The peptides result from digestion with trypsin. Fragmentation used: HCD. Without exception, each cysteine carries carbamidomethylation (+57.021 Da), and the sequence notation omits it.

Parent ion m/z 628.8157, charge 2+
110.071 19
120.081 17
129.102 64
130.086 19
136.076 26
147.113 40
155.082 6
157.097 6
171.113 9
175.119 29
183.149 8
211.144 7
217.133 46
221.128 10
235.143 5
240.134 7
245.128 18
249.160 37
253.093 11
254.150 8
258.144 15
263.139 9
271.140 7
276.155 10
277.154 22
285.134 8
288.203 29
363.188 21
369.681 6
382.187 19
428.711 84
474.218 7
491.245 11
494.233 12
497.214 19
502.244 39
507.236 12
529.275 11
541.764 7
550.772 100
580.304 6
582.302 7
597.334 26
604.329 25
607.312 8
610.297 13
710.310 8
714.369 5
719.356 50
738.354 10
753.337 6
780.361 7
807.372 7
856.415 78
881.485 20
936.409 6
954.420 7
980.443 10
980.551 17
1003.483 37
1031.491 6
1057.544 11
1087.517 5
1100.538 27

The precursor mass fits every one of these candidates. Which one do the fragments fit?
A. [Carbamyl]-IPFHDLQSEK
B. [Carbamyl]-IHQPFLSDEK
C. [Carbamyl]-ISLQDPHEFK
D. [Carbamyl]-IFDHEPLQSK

A, i.e. [Carbamyl]-IPFHDLQSEK. Counting the matched b and y ions gives 14 for A, 8 for B, 4 for C and 4 for D.

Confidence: 0.99
What each peak is: 147.113 y1, 276.155 y2, 363.188 y3, 491.245 y4, 604.329 y5, 719.356 y6, 856.415 y7, 428.711 y7^2, 1003.483 y8, 502.244 y8^2, 1100.538 y9, 550.772 y9^2, 157.097 b1, 254.150 b2, 130.086 y1-17, 258.144 y2-18, 474.218 y4-17, 541.764 y9-18^2, 129.102 a1, 217.133 internal-PF-28, 245.128 internal-PF, 253.093 internal-HD, 285.134 internal-FH, 382.187 internal-PFH, 494.233 internal-HDLQ, 497.214 internal-PFHD, 610.297 internal-PFHDL, 738.354 internal-PFHDLQ, 110.071 immonium H, 120.081 immonium F